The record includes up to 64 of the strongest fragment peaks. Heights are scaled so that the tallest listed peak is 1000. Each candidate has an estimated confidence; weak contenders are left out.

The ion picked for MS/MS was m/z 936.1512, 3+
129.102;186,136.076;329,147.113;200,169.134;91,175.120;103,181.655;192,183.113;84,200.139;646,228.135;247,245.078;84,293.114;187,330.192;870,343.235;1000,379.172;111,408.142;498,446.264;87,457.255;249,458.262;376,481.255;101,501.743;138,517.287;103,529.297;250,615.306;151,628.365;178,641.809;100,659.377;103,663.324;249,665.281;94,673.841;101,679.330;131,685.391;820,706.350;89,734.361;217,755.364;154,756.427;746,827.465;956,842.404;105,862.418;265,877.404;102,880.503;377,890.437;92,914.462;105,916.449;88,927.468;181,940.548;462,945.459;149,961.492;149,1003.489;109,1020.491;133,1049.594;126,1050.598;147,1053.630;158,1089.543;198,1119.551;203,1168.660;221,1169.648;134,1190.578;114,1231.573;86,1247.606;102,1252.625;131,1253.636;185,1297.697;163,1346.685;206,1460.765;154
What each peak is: y1 at 147.113, y3 at 343.235, y4 at 458.262, y5 at 529.297, y6 at 628.365, y7 at 685.391, y8 at 756.427, y9 at 827.465, y10 at 940.548, y11 at 1053.630, y12 at 1168.660, y13 at 1297.697, y14 at 1460.765, b2 at 228.135, b7 at 663.324, b9 at 890.437, b10 at 961.492, b10^2+ at 481.255, b11 at 1089.543, b12 at 1190.578, b13 at 1247.606, b14 at 1346.685, b14^2+ at 673.841, b17^2+ at 877.404, y1-18 at 129.102, b13-18^2+ at 615.306, a2 at 200.139, internal-ED at 245.078, internal-YE at 293.114, internal-PAGH[+15.9949] at 379.172, internal-YED at 408.142, Y immonium at 136.076
Suggested sequence: NLPAGH[+15.9949]GLNAQTGVYEDLLAAGVADPVK
Match confidence: tentative
Not ruled out: NLP[+15.9949]AGHGLNAQTGVYEDLLAAGVADPVK (doubtful)
The doubt is over which residue is modified.

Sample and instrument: Species: Mycobacterium tuberculosis H37Rv. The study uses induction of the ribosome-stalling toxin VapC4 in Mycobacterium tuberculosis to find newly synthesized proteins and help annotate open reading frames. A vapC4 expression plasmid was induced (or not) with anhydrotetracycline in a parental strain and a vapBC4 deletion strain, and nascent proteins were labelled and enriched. Protease used: trypsin. Instrument used: Orbitrap Eclipse.